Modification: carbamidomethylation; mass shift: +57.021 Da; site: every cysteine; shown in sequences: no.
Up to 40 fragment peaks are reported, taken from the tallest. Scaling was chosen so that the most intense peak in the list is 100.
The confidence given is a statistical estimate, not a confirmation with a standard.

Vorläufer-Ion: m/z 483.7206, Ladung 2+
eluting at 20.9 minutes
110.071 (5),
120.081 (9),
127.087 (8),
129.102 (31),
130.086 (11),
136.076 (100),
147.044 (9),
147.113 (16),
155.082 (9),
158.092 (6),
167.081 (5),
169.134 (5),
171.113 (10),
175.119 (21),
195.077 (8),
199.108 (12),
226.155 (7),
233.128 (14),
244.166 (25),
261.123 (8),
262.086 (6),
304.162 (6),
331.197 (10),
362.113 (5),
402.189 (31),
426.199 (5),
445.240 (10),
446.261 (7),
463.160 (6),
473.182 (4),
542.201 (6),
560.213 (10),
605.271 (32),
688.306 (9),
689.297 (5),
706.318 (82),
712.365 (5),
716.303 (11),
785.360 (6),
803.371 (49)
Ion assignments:
- y1 +K, 147.113
- y2 +P, 244.166
- y3 +S, 331.197
- y4 +N, 445.240
- y5 +C, 605.271
- y6 +T, 706.318
- y7 +P, 803.371
- y7^2+, 402.189
- b2 +YP, 261.123
- y1-H2O, 129.102
- y1-NH3, 130.086
- y2-H2O, 226.155
- y6-H2O, 688.306
- y6-NH3, 689.297
- y7-H2O, 785.360
- a2, 233.128
- int. PT-CO, 171.113
- int. PT, 199.108
- int. TC, 262.086
- int. CNS, 362.113
- int. TCNS, 463.160
- int. PTCN, 473.182
- int. PTCNS, 560.213
- Imm-Y, 136.076
Possible sequences:
1. YPTCNSPK, 99%
Mods: only the fixed ones; Precursor error: -1.1 ppm; Explained intensity: 80%; Order not fixed by the main ion series: none

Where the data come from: Material from Homo sapiens was analysed. Sample details: clinical group: histologically normal; time: adult; material: frontal cortex; extract: SDS-PAGE gel protein fractionation; method: gel fractionation, LTQ Orbitrap Elite; fraction: 04. Digestion was done with trypsin. Ions fragmented via HCD.